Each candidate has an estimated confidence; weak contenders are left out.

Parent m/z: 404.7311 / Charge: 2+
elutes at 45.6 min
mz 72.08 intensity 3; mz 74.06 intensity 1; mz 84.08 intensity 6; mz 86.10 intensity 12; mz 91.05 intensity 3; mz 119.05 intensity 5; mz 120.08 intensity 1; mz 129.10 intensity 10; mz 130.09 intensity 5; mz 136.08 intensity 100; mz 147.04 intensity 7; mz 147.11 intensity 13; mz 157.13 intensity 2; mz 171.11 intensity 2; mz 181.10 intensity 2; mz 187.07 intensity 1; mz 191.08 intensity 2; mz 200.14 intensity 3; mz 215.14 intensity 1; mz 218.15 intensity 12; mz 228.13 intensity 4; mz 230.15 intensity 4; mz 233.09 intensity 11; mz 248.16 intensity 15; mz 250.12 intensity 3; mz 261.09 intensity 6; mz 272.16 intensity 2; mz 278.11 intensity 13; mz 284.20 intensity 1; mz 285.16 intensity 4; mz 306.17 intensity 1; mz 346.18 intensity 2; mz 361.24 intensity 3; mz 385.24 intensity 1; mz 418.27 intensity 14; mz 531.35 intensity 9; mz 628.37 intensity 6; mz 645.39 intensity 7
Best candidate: YNIGLTK (95%)
Elemental formula: C37H61N9O11
Monoisotopic mass: 807.4491 Da
Precursor error: -1.7 ppm
Bonds covered: 6 of 6
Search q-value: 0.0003
Stretches of unproven order: none
Fragment assignments: 74.06 [imm(T)] | 84.08 [imm(K-NH3)] | 86.10 [imm(L/I)] | 129.10 [y1-H2O] | 130.09 [y1-NH3] | 136.08 [imm(Y)] | 147.11 [y1] | 171.11 [int IG] | 200.14 [int NI-CO] | 215.14 [int LT] | 228.13 [int NI] | 230.15 [y2-H2O] | 248.16 [y2] | 250.12 [a2] | 261.09 [b2-NH3] | 272.16 [int GLT] | 278.11 [b2] | 284.20 [int IGL] | 285.16 [int NIG] | 361.24 [y3] | 385.24 [int IGLT] | 418.27 [y4] | 531.35 [y5] | 628.37 [y6-NH3] | 645.39 [y6]

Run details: The biological source of the sample is Segatella baroniae B14. Protein cleavage by trypsin. MS instrument: Q Exactive HF | fragmentation: HCD.